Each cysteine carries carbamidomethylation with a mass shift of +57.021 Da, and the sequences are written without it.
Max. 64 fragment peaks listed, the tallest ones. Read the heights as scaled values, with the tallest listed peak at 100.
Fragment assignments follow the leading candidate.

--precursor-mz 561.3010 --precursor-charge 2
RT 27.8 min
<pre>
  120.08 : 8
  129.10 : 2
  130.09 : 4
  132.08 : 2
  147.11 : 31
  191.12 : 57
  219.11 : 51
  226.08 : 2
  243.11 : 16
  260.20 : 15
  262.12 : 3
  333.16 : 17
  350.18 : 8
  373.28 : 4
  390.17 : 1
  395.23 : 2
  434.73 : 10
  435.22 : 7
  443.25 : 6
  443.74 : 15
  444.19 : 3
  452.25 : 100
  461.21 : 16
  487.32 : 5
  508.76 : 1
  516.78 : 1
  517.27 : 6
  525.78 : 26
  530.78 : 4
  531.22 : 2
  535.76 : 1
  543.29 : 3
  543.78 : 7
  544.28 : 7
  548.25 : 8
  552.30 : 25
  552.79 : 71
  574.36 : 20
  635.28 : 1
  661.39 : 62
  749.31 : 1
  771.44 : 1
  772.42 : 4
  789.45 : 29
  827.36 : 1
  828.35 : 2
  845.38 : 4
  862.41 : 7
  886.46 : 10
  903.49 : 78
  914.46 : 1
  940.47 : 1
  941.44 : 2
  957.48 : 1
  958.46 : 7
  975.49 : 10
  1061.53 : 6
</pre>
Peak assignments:
452.25 → y8++
903.49 → y8
552.79 → precursor-NH3++
661.39 → y6
191.12 → a2
219.11 → b2
147.11 → y1
789.45 → y7
525.78 → y9++
552.30 → precursor-H2O++
574.36 → y5
333.16 → b3
461.21 → b4
243.11 → int. NQ
260.20 → y2
443.74 → y8-NH3++
886.46 → y8-NH3
975.49 → b9
548.25 → b5
120.08 → immonium F
862.41 → b8
958.46 → b9-NH3
443.25 → y8-H2O++
517.27 → y9-NH3++
487.32 → y4
373.28 → y3
845.38 → b8-NH3
772.42 → y7-NH3
130.09 → y1-NH3
262.12 → int. FN
444.19 → b4-NH3
129.10 → y1-H2O
395.23 → y7++
531.22 → b5-NH3
516.78 → y9-H2O++
635.28 → b6
957.48 → b9-H2O
What it could be:
* AFNQSSNLIK: 0.99
Modified residues: none | Calculated monoisotopic mass: 1120.5877 Da | Matched intensity: 91% | Order taken from the database: none

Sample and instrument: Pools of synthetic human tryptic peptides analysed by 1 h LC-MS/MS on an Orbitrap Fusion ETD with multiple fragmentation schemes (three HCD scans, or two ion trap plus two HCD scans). The peptide ions were fragmented by HCD. The sample consists of synthetic peptides.